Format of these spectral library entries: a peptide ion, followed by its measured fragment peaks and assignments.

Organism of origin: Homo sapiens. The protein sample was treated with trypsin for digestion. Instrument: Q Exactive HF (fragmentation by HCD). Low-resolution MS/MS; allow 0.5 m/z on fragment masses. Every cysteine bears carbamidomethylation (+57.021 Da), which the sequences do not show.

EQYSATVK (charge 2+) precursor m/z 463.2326
- <136.1, 100> (imm(Y))
- <129.1, 93> (y1-H2O+)
- <147.1, 61> (y1+)
- <505.3, 60> (y5+)
- <668.4, 56> (y6+)
- <240.1, 42> (b2-H2O+)
- <130.1, 33>
- <246.2, 33> (y2+)
- <347.2, 31> (y3+)
- <418.3, 29> (y4+)
- <223.1, 25>
- <405.2, 25>
- <341.2, 25>
- <175.1, 24>
- <360.1, 23>
- <212.1, 22>
- <680.3, 21> (b6+)
- <169.2, 21>
- <242.1, 20>
- <565.2, 19>
- <359.1, 18>
- <195.1, 18>
- <358.1, 17>
- <260.1, 17>
- <342.1, 17>
- <247.1, 17>
- <173.2, 16>
- <251.2, 16>
- <811.4, 15>
- <304.1, 15>
- <217.1, 14>
- <409.3, 13>
- <779.4, 12> (b7+ or y7-NH3+)
- <241.1, 11>
- <455.1, 11>
- <423.2, 11>
- <506.2, 11> (y5+ isotope)
- <487.3, 11> (y5-H2O+)
- <400.2, 10> (y4-H2O+)
- <516.3, 10>
- <258.1, 10> (b2+)
- <669.4, 10> (y6+ isotope)
- <445.2, 10>
- <389.8, 9>
- <201.1, 9>
- <200.1, 9>
- <650.3, 9> (y6-H2O+)
- <233.1, 9>
- <628.2, 9>
- <430.2, 8>
- <531.2, 7>
- <226.2, 7>
- <159.1, 7>
- <167.1, 7>
- <228.1, 7> (y2-H2O+)
- <681.3, 7> (b6+ isotope)
- <183.1, 7>
- <362.1, 7>
- <254.2, 7>
- <322.1, 7>
- <155.2, 7>
- <244.2, 7> (y5-H2O++)
- <234.2, 7>
- <305.1, 7>
Estimated probability: 0.99